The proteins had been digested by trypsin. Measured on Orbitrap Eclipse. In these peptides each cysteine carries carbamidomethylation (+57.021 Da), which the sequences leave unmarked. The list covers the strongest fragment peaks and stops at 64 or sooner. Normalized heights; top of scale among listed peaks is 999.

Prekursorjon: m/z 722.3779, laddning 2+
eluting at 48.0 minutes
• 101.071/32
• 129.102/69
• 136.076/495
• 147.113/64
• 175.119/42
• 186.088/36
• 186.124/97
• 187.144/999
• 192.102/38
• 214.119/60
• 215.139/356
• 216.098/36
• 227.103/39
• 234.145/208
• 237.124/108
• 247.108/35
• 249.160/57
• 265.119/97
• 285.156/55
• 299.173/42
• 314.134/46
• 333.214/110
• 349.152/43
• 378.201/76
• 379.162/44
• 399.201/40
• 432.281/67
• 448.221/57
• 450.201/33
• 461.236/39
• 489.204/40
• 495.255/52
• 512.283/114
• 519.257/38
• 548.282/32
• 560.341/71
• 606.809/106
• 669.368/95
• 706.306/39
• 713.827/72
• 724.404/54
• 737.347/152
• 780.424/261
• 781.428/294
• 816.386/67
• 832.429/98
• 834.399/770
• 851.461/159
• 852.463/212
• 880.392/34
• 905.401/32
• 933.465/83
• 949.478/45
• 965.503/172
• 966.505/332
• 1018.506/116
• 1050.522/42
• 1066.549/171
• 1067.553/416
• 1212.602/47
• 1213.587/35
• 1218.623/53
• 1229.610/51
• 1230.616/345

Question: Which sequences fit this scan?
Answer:
1. TLYTNAGYQVVSK (prob. 0.99)

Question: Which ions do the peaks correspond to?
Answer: y1 at 147.113, y2 at 234.145, y3 at 333.214, y4 at 432.281, y5 at 560.341, y7 at 780.424, y8 at 851.461, y9 at 965.503, y10 at 1066.549, y11 at 1229.610, b2 at 215.139, b3 at 378.201, y1-18 at 129.102, b4-18 at 461.236, a2 at 187.144, NA internal at 186.088, TN internal at 216.098, YT-28 internal at 237.124, YT-18 internal at 247.108, YT internal at 265.119, GYQ internal at 349.152, YTN internal at 379.162, GYQV internal at 448.221, YTNA internal at 450.201, imm Q at 101.071, imm Y at 136.076

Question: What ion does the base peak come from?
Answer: The identity of the m/z 187.144 peak is a2: the first 2 residues (TL), charge 1+, minus CO.